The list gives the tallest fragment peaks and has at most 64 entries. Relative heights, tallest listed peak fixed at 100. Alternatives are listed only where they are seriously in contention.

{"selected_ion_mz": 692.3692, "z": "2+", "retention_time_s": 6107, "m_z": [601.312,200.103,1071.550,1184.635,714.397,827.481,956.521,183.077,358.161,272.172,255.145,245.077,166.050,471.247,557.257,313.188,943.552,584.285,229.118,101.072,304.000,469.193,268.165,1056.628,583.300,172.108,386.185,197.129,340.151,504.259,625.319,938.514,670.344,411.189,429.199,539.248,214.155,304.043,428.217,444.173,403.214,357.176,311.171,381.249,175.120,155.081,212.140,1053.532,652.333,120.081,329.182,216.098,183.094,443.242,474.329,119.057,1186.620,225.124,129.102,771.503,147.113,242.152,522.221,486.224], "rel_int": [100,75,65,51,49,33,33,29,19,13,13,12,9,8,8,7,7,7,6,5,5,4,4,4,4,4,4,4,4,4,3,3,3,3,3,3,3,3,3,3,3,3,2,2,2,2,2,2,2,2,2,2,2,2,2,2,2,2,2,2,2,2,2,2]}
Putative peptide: AQIDEILPTMPR - near certain
PTMs: none
Chemical formula: C60H102N16O19S
Calculated monoisotopic mass: 1382.7228 Da
Precursor error: +0.8 ppm
Bonds covered: 10 of 11
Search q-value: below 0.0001
From protein: Histidinol dehydrogenase (hisD, A0AAI8QGV1)
Species: Helicobacter cinaedi
Neutral mass: 1382.724 Da
Stretches of unproven order: A1-Q2
Peaks accounted for: {"y1": 175.120, "y2": 272.172, "y3": 403.214, "y4": 504.259, "y5": 601.312, "y6": 714.397, "y7": 827.481, "y8": 956.521, "y9": 1071.550, "y10": 1184.635, "b2": 200.103, "b3": 313.188, "b4": 428.217, "b5": 557.257, "b6": 670.344, "y2-NH3": 255.145, "y3-NH3": 386.185, "y5-H2O": 583.300, "y5-NH3": 584.285, "y8-H2O": 938.514, "y9-H2O": 1053.532, "b2-NH3": 183.077, "b4-NH3": 411.189, "b5-H2O": 539.248, "b6-H2O": 652.333, "a2": 172.108, "QI-CO internal": 214.155, "ID internal": 229.118, "QI internal": 242.152, "DE internal": 245.077, "IDE-H2O internal": 340.151, "QID internal": 357.176, "IDE internal": 358.161, "IDEI internal": 471.247, "imm Q": 101.072}
Further peaks fit a co-eluting peptide: LSQLGDSPITLIK, 2+, precursor 692.91. Ions: y1 147.113, b3 329.182, y4 474.329, y7 771.503, y9 943.552, y10 1056.628

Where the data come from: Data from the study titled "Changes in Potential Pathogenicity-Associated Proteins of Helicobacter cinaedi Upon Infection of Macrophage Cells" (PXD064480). Sample species: Helicobacter cinaedi CCUG 18818 = ATCC BAA-847. Sample conditions: strain: ATCC BAA-847. enzyme=trypsin. MS instrument: Q Exactive HF.